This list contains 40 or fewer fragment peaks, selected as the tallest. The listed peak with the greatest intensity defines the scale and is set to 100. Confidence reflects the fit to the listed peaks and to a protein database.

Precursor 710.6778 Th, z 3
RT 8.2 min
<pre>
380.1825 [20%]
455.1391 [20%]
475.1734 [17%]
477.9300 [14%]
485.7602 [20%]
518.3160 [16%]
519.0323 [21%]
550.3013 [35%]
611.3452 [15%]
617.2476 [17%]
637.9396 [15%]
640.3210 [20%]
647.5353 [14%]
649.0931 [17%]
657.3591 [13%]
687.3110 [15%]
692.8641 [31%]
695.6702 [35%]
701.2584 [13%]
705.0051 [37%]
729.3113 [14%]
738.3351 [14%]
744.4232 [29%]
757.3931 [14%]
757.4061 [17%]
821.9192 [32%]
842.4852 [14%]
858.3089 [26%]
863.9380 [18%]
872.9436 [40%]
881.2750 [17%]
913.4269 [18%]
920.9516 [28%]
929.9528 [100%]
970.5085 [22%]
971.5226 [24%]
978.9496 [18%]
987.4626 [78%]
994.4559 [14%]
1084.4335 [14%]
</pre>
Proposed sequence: (+57.02)-VDDTEEASQKPEDILAQGK [35%]; else other [65%]
Precursor neutral mass: 2129.012 Da
Assignments: y9++ 485.76, b5 617.25, y12++ 657.36, y13++ 692.86, parent-NH3+++ 705.01, y7 744.42, y14++ 757.39, y15++ 821.92, y16-NH3++ 863.94, y17-H2O++ 920.95, y17++ 929.95, y9 970.51, y18-NH3++ 978.95, y18++ 987.46

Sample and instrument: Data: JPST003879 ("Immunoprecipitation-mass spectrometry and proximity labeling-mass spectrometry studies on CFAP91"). Species of origin: Mus musculus. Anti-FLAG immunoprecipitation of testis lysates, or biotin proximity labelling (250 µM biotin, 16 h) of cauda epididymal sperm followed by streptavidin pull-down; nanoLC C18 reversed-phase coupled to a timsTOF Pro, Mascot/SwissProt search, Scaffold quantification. The sample: method: nanoLC-MS/MS, timsTOF Pro. Protease used: trypsin.